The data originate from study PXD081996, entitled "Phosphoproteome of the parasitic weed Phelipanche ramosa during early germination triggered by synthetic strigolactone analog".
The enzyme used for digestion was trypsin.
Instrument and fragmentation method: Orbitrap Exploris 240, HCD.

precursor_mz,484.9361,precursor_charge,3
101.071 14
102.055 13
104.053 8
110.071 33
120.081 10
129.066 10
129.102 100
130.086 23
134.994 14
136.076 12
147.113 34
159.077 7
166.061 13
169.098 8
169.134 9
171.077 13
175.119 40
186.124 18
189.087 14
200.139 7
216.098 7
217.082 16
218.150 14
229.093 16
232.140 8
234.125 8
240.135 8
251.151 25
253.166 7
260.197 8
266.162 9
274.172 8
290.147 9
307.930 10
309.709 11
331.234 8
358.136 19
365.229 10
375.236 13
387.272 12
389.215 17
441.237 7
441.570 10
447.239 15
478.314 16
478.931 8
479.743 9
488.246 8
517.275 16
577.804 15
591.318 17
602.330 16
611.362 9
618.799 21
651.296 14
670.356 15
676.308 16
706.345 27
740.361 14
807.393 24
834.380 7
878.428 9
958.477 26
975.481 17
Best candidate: IHKVPATDMEALK
Assignment confidence: almost certain, 99%
Modified residues: none; Mass error: +4.0 ppm; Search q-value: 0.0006; Precursor neutral mass: 1451.786 Da
Fragment matches: {"y(1)": 147.113, "y(2)": 260.197, "y(3)": 331.234, "y(5)": 591.318, "y(6)": 706.345, "y(7)": 807.393, "y(8)": 878.428, "y(9)": 975.481, "y(9)^2+": 488.246, "y(12)^2+": 670.356, "y(12)^3+": 447.239, "b(2)": 251.151, "b(4)": 478.314, "y(1)-18": 129.102, "y(1)-17": 130.086, "precursor-18^3+": 478.931, "int. HKV": 365.229, "imm(E)": 102.055, "imm(M)": 104.053, "imm(H)": 110.071}